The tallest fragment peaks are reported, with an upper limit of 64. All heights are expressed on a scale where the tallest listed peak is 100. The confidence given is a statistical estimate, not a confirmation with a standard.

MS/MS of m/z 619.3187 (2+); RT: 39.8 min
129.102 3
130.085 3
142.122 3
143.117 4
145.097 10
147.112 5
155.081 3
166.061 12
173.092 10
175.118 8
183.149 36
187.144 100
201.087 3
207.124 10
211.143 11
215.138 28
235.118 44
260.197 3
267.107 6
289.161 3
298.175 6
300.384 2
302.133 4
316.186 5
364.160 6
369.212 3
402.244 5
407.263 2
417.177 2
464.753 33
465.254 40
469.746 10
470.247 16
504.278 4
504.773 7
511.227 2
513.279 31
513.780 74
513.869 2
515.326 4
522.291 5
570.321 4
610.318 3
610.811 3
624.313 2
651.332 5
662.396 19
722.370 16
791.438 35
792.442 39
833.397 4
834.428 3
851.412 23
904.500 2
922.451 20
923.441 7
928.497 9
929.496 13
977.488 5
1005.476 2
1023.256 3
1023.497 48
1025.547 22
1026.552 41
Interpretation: TLTAEAES[+27.9949]FLK
Probability: 90%
Chemical formula: C55H88N12O20
Monoisotopic mass: 1236.6238 Da
Share of listed intensity explained: 32%
Cleavages seen: 9 of 10
Neutral mass: 1236.623 Da
Peaks accounted for: y1-H2O+ at 129.102, y1-NH3+ at 130.085, y1+ at 147.112, a2+ at 187.144, b2+ at 215.138, y2+ at 260.197, b3-H2O+ at 298.175, int. TAE at 302.133, b3+ at 316.186, b4-H2O+ at 369.212, y3+ at 407.263, y4-H2O+ at 504.278, y4+ at 522.291, parent-H2O++ at 610.318, y5+ at 651.332, y6+ at 722.370, y7-H2O+ at 833.397, y7+ at 851.412, y8+ at 922.451, y9+ at 1023.497

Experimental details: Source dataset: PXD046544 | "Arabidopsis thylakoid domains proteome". Source species: Arabidopsis thaliana. Experimental condition: strain: Col-0; genotype: wild type; material: thylakoid stroma lamellae fraction. Cleavage enzyme: trypsin. Acquisition: HCD on Q Exactive.